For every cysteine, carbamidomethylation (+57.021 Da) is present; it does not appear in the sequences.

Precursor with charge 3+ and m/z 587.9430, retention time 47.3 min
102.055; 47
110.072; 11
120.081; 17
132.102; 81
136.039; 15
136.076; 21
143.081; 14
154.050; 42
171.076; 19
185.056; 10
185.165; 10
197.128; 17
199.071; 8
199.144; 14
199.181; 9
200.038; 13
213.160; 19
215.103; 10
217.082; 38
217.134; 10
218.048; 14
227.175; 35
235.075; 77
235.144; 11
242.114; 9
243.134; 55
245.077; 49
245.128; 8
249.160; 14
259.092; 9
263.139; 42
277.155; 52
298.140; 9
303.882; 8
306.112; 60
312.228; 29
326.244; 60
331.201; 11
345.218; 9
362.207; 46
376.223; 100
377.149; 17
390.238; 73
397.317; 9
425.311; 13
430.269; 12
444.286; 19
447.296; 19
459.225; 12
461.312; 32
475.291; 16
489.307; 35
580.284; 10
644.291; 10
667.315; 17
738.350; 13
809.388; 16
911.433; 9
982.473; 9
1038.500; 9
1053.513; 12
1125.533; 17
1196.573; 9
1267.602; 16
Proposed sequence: SM[+15.9949]AASGNLGHTPFVDEL [0.90]
Formula: C75H116N20O27S
Calculated mass: 1760.8039 Da
Error: +1.8 ppm
Share of listed intensity explained: 27%
Cleavages seen: 5 of 16
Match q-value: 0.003
From protein: Cytochrome b-c1 complex subunit 2, mitochondrial (UQCRC2, P22695)
Taxon: Homo sapiens
Precursor neutral mass: 1760.807 Da
Identified fragments: 102.055 [imm. E], 110.072 [imm. H], 120.081 [imm. F], 132.102 [y1+], 171.076 [b2-CH4SO+], 235.075 [b2+], 242.114 [b3-CH4SO+], 243.134 [y2-H2O+], 306.112 [b3+], 377.149 [b4+], 459.225 [PFVD internal], 644.291 [b13++]

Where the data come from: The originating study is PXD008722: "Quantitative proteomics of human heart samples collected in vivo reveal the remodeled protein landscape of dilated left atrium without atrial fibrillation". Sampled organism(s): Homo sapiens. Experimental condition: material: right atrium biopsy; clinical group: mitral valve regurgitation; fraction: 7. The digesting enzyme was trypsin. Mass spectrometer: Q Exactive. Fragmentation method: HCD.